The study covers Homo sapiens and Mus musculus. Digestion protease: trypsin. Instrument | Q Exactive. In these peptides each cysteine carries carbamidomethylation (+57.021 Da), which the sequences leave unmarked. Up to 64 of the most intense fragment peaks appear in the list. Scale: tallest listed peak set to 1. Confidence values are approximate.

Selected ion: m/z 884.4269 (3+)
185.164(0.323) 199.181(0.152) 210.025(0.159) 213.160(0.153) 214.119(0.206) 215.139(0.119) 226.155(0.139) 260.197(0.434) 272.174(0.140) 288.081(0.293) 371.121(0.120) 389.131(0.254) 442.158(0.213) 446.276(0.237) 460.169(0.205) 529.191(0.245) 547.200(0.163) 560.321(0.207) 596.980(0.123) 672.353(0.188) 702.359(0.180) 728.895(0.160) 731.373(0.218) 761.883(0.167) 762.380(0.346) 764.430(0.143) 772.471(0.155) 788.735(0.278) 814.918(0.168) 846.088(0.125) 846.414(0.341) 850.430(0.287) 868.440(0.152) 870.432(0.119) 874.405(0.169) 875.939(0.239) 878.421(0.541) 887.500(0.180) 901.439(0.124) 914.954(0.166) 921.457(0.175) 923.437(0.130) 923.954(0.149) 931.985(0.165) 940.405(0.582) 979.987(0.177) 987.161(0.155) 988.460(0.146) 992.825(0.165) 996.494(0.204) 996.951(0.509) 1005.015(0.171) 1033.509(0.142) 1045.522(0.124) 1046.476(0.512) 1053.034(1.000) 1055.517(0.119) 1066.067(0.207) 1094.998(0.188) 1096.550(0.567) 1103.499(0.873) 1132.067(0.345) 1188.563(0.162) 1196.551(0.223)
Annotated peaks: 260.197 -> y2 +LK, 446.276 -> y3 +W, 560.321 -> y4 +N, 772.471 -> y6 +IV, 887.500 -> y7 +D, 875.939 -> y15²⁺, 1053.034 -> y18²⁺ +PKE, 1096.550 -> y19²⁺ +S, 1132.067 -> y20²⁺ +A, 788.735 -> y21³⁺ +T, 846.088 -> y23³⁺ +GD, 288.081 -> b3 +N[Deamidated]GD, 389.131 -> b4 +T, 460.169 -> b5 +A, 547.200 -> b6 +S, 940.405 -> b18²⁺, 996.951 -> b19²⁺ +I, 1046.476 -> b20²⁺ +V, 1103.499 -> b21²⁺ +N, 1196.551 -> b22²⁺ +W, 371.121 -> b4-H2O, 442.158 -> b5-H2O, 529.191 -> b6-H2O, 1094.998 -> b21-NH3²⁺, 878.421 -> p-H2O³⁺, 185.164 -> internal IV-CO, 213.160 -> internal IV, 214.119 -> internal VN, 226.155 -> internal PK
Proposed peptide: N[Deamidated]GDTASPKEYTAGREADDIVNWLK
Confidence: highly likely, 90%
Close rivals: none in contention
Cleavages seen: 12 of 23
Order not shown by the fragments: G2-D3, P7-E9, Y10-D17, L23-K24